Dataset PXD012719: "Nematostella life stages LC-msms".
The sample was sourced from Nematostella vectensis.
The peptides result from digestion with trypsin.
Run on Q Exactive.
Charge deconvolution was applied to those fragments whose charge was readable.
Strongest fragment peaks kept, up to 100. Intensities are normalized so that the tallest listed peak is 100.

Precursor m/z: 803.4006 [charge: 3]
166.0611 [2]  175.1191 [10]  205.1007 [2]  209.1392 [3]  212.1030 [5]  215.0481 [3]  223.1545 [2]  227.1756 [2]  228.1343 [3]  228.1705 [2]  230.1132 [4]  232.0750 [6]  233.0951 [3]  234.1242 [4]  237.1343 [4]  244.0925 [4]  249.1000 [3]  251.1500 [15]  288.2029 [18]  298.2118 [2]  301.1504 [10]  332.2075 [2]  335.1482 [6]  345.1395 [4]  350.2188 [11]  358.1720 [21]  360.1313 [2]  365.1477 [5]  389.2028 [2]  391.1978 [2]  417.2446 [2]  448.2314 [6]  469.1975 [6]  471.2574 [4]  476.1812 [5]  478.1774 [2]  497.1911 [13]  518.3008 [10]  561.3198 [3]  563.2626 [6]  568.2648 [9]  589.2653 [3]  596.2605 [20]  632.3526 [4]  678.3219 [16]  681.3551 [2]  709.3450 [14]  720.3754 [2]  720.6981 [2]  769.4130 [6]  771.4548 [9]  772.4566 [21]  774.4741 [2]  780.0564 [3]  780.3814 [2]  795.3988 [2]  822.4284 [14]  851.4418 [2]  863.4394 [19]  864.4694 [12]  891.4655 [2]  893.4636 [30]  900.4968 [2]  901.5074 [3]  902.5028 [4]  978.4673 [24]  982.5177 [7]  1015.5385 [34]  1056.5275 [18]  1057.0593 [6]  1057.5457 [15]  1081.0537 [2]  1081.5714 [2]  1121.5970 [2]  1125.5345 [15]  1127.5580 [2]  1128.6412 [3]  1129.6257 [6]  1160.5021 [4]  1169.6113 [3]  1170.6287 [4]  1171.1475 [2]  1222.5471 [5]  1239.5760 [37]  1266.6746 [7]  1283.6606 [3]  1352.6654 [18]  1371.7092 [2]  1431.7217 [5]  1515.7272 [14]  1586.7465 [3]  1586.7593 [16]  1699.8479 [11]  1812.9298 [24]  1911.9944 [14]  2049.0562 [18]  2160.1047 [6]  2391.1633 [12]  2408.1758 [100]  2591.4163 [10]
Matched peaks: {"175.12": "y_1", "288.20": "y_2", "417.24": "y_3", "678.32": "y_5", "863.44": "y_6", "978.47": "y_7", "1125.53": "y_8", "1239.58": "y_9", "1352.67": "y_10", "1515.73": "y_11", "1586.76": "y_12", "1699.85": "y_13", "1812.93": "y_14", "1911.99": "y_15", "2049.06": "y_16", "232.08": "b_2", "360.13": "b_3", "497.19": "b_4", "249.10": "b_4++", "596.26": "b_5", "709.35": "b_6", "822.43": "b_7", "893.46": "b_8", "1056.53": "b_9", "1169.61": "b_10", "1283.66": "b_11", "1222.55": "y_9-NH3", "2160.10": "y_17-NH3", "469.20": "a_4", "568.26": "a_5", "2408.18": "precursor", "209.14": "HV-CO internal", "227.18": "IL internal", "228.13": "LN internal", "237.13": "HV internal", "298.21": "ILA internal", "301.15": "DK(cam) internal", "350.22": "HVI internal", "391.20": "YLN internal"}
Candidate: AC(cam)QHVILAYLNFDK(cam)C(cam)TELR (confidence 0.90)
Theoretical neutral mass: 2407.1777 Da | Bond coverage: 16 of 18 | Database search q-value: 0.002 | Residues whose order the peaks leave open: A1-C2, C15-T16